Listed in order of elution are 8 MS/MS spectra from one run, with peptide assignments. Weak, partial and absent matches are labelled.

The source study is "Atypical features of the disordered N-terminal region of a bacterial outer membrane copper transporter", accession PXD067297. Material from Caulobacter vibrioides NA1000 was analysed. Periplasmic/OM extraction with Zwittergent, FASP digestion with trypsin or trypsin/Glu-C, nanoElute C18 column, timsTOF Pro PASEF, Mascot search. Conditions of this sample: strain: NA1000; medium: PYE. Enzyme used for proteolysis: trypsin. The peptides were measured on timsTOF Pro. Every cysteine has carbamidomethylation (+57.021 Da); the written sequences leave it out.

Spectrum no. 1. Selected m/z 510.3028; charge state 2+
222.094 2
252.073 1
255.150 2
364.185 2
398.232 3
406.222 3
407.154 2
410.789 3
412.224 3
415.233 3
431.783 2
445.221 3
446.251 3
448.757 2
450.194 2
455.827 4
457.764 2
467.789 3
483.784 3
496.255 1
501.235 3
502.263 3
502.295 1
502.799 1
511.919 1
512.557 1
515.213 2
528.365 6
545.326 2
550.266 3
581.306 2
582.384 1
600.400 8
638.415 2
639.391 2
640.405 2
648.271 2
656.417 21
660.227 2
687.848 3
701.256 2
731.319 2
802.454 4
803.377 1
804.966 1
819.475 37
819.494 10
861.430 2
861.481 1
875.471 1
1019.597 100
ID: SLYGAKRPK
Assignment confidence: 0.90
Assigned peaks: 528.365 y4, 656.417 y6, 819.475 y7, 364.185 b3, 582.384 y5-NH3, 639.391 y6-NH3, 802.454 y7-NH3, 1019.597 precursor

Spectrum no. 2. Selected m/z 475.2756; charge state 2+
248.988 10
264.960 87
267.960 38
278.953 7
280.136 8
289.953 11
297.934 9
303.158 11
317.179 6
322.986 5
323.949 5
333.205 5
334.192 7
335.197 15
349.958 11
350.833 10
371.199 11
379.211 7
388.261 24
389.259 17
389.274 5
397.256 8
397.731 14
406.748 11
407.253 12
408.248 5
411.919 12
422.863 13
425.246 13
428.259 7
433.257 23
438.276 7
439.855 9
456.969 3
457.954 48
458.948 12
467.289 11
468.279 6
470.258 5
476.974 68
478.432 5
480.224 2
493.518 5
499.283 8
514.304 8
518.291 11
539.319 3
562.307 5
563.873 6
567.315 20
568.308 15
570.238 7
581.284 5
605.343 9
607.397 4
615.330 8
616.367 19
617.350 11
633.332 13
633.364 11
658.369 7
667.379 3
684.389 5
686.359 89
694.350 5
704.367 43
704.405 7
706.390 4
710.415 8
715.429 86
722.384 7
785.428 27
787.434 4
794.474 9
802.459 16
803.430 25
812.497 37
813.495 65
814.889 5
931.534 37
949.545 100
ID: HPVVEAAVK
Assignment confidence: 0.99
Assigned peaks: 388.261 y4, 616.367 y6, 715.429 y7, 812.497 y8, 406.748 y8(2+), 334.192 b3, 433.257 b4, 562.307 b5, 633.332 b6, 704.367 b7, 803.430 b8, 499.283 y5-H2O, 794.474 y8-H2O, 615.330 b6-H2O, 686.359 b7-H2O, 785.428 b8-H2O, 605.343 a6, 949.545 precursor, 567.315 internal-PVVEAA

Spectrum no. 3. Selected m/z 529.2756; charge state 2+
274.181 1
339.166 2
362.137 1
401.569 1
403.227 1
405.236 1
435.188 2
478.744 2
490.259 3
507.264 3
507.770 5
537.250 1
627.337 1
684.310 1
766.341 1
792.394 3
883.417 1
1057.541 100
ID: TFYRSEVR
Assignment confidence: 0.90
Assigned peaks: 403.227 y3, 490.259 y4, 478.744 y7(2+), 883.417 b7, 792.394 y6-NH3, 766.341 b6-H2O, 1057.541 precursor

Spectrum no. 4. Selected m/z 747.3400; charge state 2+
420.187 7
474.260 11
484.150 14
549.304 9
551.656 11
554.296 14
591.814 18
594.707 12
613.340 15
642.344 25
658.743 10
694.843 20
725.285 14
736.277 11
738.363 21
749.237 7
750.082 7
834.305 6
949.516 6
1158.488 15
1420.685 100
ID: MGYGDRGDAPAVER
Assignment confidence: 0.60
Assigned peaks: 474.260 y4, 642.344 y6, 554.296 y5-NH3, 834.305 b8-H2O

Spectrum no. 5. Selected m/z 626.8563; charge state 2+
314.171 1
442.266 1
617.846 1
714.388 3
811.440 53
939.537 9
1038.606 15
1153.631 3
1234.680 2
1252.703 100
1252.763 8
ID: VDVKPGNASPLR
Assignment confidence: 0.90
Assigned peaks: 714.388 y7, 811.440 y8, 939.537 y9, 1038.606 y10, 1153.631 y11, 314.171 b3, 442.266 b4, 617.846 precursor-H2O(2+), 1252.703 precursor

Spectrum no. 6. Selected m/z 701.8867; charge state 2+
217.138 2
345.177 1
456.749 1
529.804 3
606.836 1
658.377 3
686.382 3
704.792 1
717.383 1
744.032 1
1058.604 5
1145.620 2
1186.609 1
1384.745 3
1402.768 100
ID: SGISPFKPSGNIAK
Assignment confidence: 0.90
Assigned peaks: 686.382 y7, 1058.604 y10, 529.804 y10(2+), 1145.620 y11, 658.377 y13(2+), 345.177 b4, 717.383 b7, 1402.768 precursor

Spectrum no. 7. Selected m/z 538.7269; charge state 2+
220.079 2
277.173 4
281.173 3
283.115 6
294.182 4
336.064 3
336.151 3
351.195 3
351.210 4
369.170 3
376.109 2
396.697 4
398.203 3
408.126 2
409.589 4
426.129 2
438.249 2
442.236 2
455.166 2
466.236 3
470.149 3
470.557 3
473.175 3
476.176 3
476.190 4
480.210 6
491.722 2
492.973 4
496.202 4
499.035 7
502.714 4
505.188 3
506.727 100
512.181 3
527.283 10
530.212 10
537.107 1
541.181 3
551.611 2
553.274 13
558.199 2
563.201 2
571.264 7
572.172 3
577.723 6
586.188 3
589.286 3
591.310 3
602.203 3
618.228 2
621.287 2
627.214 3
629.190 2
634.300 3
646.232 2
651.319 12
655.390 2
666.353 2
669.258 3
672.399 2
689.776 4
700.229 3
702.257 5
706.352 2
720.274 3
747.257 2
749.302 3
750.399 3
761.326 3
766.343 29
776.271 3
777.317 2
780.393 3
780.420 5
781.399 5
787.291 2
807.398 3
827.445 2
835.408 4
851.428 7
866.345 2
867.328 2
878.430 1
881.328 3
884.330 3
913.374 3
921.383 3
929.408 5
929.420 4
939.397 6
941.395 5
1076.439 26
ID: M[Oxidation]YDNWGFK
Assignment confidence: 0.98
Assigned peaks: 294.182 y2, 351.210 y3, 651.319 y5, 766.343 y6, 929.420 y7, 426.129 b3, 634.300 y5-NH3, 408.126 b3-H2O, 476.176 b4-CH4SO, 866.345 b7-CH4SO, 283.115 a2, 506.727 precursor-CH4SO(2+), 530.212 precursor-NH3(2+)

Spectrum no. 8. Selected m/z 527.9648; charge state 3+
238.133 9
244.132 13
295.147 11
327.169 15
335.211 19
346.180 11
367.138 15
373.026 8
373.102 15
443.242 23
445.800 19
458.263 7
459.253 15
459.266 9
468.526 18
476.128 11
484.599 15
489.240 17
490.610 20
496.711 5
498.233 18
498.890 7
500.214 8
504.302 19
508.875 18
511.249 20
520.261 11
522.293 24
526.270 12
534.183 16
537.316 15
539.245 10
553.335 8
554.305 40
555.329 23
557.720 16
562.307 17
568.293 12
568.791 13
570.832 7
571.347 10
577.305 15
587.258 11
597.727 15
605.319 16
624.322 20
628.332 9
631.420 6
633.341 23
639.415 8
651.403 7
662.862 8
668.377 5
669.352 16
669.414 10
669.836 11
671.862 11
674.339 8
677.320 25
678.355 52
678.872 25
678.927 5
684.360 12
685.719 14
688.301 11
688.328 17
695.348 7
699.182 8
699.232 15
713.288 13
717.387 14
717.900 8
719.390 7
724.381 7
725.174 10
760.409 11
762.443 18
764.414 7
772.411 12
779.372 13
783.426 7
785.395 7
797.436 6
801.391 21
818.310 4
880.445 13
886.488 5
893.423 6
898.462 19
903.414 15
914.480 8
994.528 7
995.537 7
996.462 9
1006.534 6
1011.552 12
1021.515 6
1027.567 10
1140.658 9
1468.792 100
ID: ILTDKIDDLHTLGK
Assignment confidence: 0.99
Assigned peaks: 555.329 y5, 783.426 y7, 898.462 y8, 1011.552 y9, 678.355 y12(2+), 1468.792 y13, 443.242 b4, 571.347 b5, 914.480 b8, 1027.567 b9, 633.341 b11(2+), 537.316 y5-H2O, 880.445 y8-H2O, 994.528 y9-NH3, 669.352 y12-H2O(2+), 669.836 y12-NH3(2+), 553.335 b5-H2O, 886.488 a8, 522.293 precursor-NH3(3+), 458.263 internal-LTDK, 995.537 y9-NH3+i